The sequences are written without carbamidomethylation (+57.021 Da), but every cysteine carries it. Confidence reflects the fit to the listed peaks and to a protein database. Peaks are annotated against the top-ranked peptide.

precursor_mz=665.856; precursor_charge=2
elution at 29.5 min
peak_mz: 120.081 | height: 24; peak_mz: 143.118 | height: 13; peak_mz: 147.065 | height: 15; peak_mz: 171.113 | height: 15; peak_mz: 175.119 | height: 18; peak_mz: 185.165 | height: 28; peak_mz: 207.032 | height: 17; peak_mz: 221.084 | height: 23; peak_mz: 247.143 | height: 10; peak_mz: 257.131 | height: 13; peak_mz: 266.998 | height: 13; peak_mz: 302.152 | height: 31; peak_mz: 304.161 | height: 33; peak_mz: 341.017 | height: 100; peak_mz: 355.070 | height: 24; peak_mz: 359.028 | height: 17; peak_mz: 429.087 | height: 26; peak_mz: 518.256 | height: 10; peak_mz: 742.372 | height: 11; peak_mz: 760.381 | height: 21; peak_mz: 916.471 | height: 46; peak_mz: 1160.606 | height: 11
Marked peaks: y1 +R (175.119) | y2 +E (304.161) | y4 +VD (518.256) | y6 +EI (760.381) | y8 +GV (916.471) | y10 +MI (1160.606) | b2 +GL (171.113) | b3 +M (302.152) | y6-H2O (742.372) | a2 (143.118)
Likeliest peptide: GLMIGVEIVDER - confident, 99%
Matched intensity: 40%
Bonds covered: 7 of 11
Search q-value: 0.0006
Measured neutral mass: 1329.697 Da

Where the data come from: The sample: material: biological traces on historical clothing; extract: SDS-PAGE single band, trypsin digest. The peptides come from proteins digested with trypsin. Instrument of acquisition: Orbitrap Astral.